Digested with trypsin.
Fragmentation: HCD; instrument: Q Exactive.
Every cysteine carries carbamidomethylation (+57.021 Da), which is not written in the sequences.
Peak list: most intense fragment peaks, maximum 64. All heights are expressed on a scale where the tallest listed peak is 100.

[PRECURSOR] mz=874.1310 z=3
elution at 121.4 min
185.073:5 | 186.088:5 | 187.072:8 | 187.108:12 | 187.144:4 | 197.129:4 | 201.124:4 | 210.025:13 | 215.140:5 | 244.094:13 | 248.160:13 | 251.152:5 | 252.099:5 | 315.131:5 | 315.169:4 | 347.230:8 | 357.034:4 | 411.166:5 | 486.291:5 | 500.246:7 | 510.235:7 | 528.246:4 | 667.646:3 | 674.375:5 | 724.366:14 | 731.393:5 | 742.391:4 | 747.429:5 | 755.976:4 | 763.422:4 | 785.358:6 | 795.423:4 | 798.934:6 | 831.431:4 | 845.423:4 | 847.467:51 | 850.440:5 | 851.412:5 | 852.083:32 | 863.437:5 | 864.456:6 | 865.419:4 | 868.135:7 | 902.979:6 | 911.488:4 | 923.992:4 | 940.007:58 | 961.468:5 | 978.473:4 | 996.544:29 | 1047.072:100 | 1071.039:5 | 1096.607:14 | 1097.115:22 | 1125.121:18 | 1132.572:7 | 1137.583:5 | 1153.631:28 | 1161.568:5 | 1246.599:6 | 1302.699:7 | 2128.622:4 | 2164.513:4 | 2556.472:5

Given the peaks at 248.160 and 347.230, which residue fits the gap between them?
gap=99.070; residue=valine (V); residue mass=99.068

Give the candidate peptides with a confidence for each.
1. AGGEGGVTLGQPHLSRQDLATLDVTK	firm

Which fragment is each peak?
[(248.16, "y2"), (347.23, "y3"), (747.43, "y7"), (798.93, "y14++"), (847.47, "y15++"), (911.49, "y16++"), (940.01, "y17++"), (996.54, "y18++"), (1047.07, "y19++"), (1096.61, "y20++"), (1125.12, "y21++"), (1153.63, "y22++"), (186.09, "b3"), (315.13, "b4"), (528.25, "b7"), (1161.57, "b13"), (1137.58, "b23++"), (902.98, "y16-NH3++"), (411.17, "b6-H2O"), (510.24, "b7-H2O"), (724.37, "b9-H2O"), (500.25, "a7"), (868.14, "parent-H2O+++"), (187.07, "internal-GE"), (187.14, "internal-TL-CO"), (197.13, "internal-TL-H2O"), (201.12, "internal-VT"), (215.14, "internal-TL"), (244.09, "internal-QD"), (251.15, "internal-HL"), (315.17, "internal-GGVT"), (1097.12, "y20++ isotope")]